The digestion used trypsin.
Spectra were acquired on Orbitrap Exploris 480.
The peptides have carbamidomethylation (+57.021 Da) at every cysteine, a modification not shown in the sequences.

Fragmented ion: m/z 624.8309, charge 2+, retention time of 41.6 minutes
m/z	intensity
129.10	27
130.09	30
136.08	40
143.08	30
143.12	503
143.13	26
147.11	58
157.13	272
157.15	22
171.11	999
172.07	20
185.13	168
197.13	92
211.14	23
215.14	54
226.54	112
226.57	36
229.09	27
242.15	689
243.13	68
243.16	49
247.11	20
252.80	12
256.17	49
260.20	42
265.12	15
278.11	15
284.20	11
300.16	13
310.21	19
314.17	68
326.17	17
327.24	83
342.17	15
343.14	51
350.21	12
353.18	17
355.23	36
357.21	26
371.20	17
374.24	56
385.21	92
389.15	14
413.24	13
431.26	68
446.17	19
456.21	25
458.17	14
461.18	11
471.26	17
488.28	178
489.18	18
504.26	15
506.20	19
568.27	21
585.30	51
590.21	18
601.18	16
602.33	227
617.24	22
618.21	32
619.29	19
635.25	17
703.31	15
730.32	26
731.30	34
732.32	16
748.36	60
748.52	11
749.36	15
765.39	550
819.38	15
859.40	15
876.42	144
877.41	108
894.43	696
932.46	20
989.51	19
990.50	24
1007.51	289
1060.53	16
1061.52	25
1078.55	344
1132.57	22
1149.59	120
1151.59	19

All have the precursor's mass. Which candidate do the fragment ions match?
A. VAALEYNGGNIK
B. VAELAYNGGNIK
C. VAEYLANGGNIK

The answer is A.

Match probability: 99%
Matched peaks:
129.10	y1-18
130.09	y1-17
136.08	imm Y
143.08	int. AA
143.12	a2
147.11	y1
157.13	int. AL-28
171.11	b2
172.07	int. NG
185.13	int. AL
215.14	int. LE-28
229.09	int. NGG
242.15	b3
243.13	int. LE
256.17	int. AAL
260.20	y2
278.11	int. YN
314.17	int. ALE
327.24	a4
343.14	int. NGGN
355.23	b4
357.21	y3-17
374.24	y3
385.21	int. AALE
431.26	y4
471.26	y5-17
488.28	y5
504.26	y9(2+)
585.30	y6-17
602.33	y6
748.36	y7-17
765.39	y7
876.42	y8-18
877.41	y8-17
894.43	y8
989.51	y9-18
990.50	y9-17
1007.51	y9
1060.53	y10-18
1061.52	y10-17
1078.55	y10
1132.57	y11-17
1149.59	y11